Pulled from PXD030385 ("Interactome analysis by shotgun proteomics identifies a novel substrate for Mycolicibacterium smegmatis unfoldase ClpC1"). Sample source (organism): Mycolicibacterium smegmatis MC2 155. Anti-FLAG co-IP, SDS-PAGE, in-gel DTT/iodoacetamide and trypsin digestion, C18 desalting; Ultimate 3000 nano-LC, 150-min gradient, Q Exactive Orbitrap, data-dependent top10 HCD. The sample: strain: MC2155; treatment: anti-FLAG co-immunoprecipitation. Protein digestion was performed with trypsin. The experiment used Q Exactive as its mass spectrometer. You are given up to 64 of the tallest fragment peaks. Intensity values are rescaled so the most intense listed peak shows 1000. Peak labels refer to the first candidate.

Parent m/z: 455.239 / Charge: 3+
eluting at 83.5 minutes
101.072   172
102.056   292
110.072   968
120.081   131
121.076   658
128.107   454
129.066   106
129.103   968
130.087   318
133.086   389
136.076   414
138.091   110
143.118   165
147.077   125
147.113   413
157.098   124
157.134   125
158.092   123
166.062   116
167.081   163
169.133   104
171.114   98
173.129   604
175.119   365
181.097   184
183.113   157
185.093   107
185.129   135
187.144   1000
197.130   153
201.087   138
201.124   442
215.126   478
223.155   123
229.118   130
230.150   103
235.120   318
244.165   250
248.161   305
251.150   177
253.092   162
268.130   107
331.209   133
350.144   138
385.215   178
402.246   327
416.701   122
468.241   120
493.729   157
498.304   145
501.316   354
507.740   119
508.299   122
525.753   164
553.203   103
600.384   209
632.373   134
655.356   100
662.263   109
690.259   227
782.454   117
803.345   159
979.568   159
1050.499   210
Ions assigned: 147.113 y1, 248.161 y2, 498.304 y4, 468.241 y8++, 1050.499 y9, 525.753 y9++, 201.124 b2, 129.103 y1-H2O, 130.087 y1-NH3, 230.150 y2-H2O, 183.113 b2-H2O, 173.129 a2, 102.056 E immonium, 110.072 H immonium
Interpretation: VTIDGENHHITK, probability 99%
PTMs: none
Molecular formula: C58H94N18O20
Calculated mass: 1362.6892 Da
Explained intensity: 33%
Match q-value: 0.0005
Source protein: Extracellular ligand-binding receptor (MSMEI_2907, I7G843)
Residues the ladder does not order: V1-T2, G5-H8, H9-I10